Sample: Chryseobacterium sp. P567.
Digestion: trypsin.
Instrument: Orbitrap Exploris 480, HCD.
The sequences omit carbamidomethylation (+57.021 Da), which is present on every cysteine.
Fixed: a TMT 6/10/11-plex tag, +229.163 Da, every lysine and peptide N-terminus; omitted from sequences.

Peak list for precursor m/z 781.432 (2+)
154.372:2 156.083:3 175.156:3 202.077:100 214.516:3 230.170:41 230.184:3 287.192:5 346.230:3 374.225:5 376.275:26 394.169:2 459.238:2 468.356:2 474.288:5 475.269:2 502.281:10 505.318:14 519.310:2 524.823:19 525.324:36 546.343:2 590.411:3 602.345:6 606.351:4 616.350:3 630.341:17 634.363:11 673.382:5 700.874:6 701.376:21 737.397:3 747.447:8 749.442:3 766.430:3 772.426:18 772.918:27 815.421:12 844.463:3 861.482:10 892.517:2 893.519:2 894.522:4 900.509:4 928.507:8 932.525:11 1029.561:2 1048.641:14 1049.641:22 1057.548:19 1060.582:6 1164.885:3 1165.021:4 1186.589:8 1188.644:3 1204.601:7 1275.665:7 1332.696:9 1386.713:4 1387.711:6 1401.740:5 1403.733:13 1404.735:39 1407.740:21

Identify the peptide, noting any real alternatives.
{"GSQQANLEEK": "almost certain, 99%"}

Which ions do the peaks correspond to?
[(376.275, "y1"), (505.318, "y2"), (634.363, "y3"), (747.447, "y4"), (861.482, "y5"), (932.525, "y6"), (1060.582, "y7"), (1188.644, "y8"), (1275.665, "y9"), (287.192, "b1"), (374.225, "b2"), (502.281, "b3"), (630.341, "b4"), (701.376, "b5"), (815.421, "b6"), (928.507, "b7"), (1057.548, "b8"), (1186.589, "b9"), (616.350, "y3-18"), (844.463, "y5-17"), (346.230, "a2"), (474.288, "a3"), (602.345, "a4"), (673.382, "a5"), (900.509, "a7"), (772.426, "precursor-18^2"), (772.918, "precursor-17^2"), (230.170, "cleaved tag")]

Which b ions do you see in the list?
b1, b2, b3, b4, b5, b6, b7, b8 and b9.

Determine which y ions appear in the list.
y1, y2, y3, y4, y5, y6, y7, y8 and y9.

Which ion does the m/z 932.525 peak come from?
m/z 932.525 is identified as y6, representing the last 6 residues (ANLEEK), charge 1+.

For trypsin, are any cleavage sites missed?
Missed cleavages: none.